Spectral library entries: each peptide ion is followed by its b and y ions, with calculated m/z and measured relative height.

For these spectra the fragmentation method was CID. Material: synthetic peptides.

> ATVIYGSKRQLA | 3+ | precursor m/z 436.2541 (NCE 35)
173.092=10 "b2"
380.227=4 "y7^2"
385.245=1 "b4"
461.759=10 "y8^2"
518.301=49 "y9^2"
567.835=100 "y10^2"
609.354=2 "b11^2"
618.359=6 "y11^2"

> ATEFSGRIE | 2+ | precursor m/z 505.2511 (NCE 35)
148.060=6 "y1"
173.092=15 "b2"
261.145=19 "y2"
281.153=8 "y5^2"
302.135=17 "b3"
354.687=3 "y6^2"
375.182=6 "b7^2"
417.246=21 "y3"
419.209=39 "y7^2"
431.725=21 "b8^2"
449.203=33 "b4"
469.733=18 "y8^2"
474.267=92 "y4"
536.235=28 "b5"
561.299=100 "y5"
593.257=3 "b6"
708.367=99 "y6"
749.358=35 "b7"
837.410=53 "y7"
862.442=43 "b8"

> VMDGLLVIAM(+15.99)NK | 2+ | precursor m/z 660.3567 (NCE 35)
231.116=4 "b2"
261.156=16 "y2"
346.143=6 "b3"
402.736=2 "y7^2"
403.165=4 "b4"
408.191=56 "y3"
459.278=1 "y8^2"
479.228=79 "y4"
487.789=11 "y9^2"
516.249=24 "b5"
545.302=6 "y10^2"
592.312=100 "y5"
610.823=31 "y11^2"
629.333=60 "b6"
691.381=87 "y6"
728.401=74 "b7"
804.465=66 "y7"
841.485=53 "b8"
912.522=42 "b9"
917.549=5 "y8"
974.570=14 "y9"
1059.558=17 "b10"
1089.597=32 "y10"
1173.601=11 "b11"
1220.638=3 "y11"

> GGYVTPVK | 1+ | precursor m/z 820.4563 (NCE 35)
246.181=2 "y2"
278.114=2 "b3"
343.234=100 "y3"
377.182=3 "b4"
444.282=12 "y4"
478.230=13 "b5"
543.350=3 "y5"
575.282=7 "b6"
674.351=13 "b7"
706.413=2 "y6"

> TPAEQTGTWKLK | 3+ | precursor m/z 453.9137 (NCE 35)
147.113=2 "y1"
199.108=14 "b2"
260.197=3 "y2"
270.145=5 "b3"
287.689=3 "y4^2"
338.213=5 "y5^2"
366.724=5 "y6^2"
388.292=7 "y3"
399.187=3 "b4"
417.248=9 "y7^2"
481.277=9 "y8^2"
527.246=9 "b5"
545.798=22 "y9^2"
550.772=5 "b10^2"
574.371=19 "y4"
581.317=100 "y10^2"
607.314=9 "b11^2"
628.294=2 "b6"
629.843=43 "y11^2"
675.419=9 "y5"
685.315=3 "b7"
732.440=7 "y6"
833.488=3 "y7"

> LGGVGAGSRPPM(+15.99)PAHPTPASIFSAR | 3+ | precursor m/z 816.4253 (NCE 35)
327.203=1 "b4"
424.735=5 "y8^2"
426.738=4 "b10^2"
455.261=3 "b6"
480.257=1 "y4"
523.785=4 "y10^2"
548.782=3 "b12^2"
592.315=8 "y11^2"
593.341=3 "y5"
632.827=5 "b14^2"
676.359=8 "y13^2"
680.373=4 "y6"
701.356=53 "b15^2"
749.883=7 "b16^2"
755.416=12 "b9"
798.404=10 "y15^2"
800.407=10 "b17^2"
846.930=11 "y16^2"
848.462=33 "y8"
848.933=14 "b18^2"
884.452=1 "b19^2"
949.521=5 "b11"
968.497=5 "y18^2"
997.007=25 "y19^2"
1032.526=12 "y20^2"
1046.563=100 "y10"
1058.044=3 "b22^2"
1061.036=47 "y21^2"
1096.557=11 "b12"
1101.560=3 "b23^2"
1110.571=3 "y22^2"
1137.078=3 "b24^2"
1139.082=1 "y23^2"
1167.592=3 "y24^2"
1183.622=8 "y11"
1264.647=14 "b14"
1351.712=1 "y13"
1401.706=5 "b15"

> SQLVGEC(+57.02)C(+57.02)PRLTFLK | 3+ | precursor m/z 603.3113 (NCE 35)
216.098=13 "b2"
329.182=14 "b3"
428.250=8 "b4"
517.794=2 "y8^2"
594.268=3 "b10^2"
597.810=3 "y9^2"
662.331=6 "y10^2"
690.842=43 "y11^2"
740.376=62 "y12^2"
796.918=100 "y13^2"

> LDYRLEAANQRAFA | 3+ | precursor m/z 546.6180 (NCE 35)
229.118=6 "b2"
237.123=9 "y2"
296.664=2 "y5^2"
308.160=2 "y3"
331.187=2 "b5^2"
353.685=9 "y6^2"
389.204=7 "y7^2"
392.182=2 "b3"
395.708=11 "b6^2"
424.722=6 "y8^2"
431.227=15 "b7^2"
464.262=14 "y4"
466.745=23 "b8^2"
489.244=8 "y9^2"
523.767=10 "b9^2"
587.796=8 "b10^2"
592.320=15 "y5"
623.836=3 "y11^2"
661.367=7 "b5"
665.847=18 "b11^2"
701.365=100 "b12^2"
705.368=48 "y12^2"
706.363=38 "y6"
762.881=13 "y13^2"
774.900=96 "b13^2"
777.400=8 "y7"
790.409=7 "b6"
848.437=6 "y8"
861.446=9 "b7"
932.484=9 "b8"

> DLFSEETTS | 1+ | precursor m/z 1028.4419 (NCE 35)
376.187=1 "b3"
566.230=3 "y5"
592.261=7 "b5"
653.262=8 "y6"
721.304=33 "b6"
800.331=14 "y7"
822.352=65 "b7"
913.415=3 "y8"
923.399=100 "b8"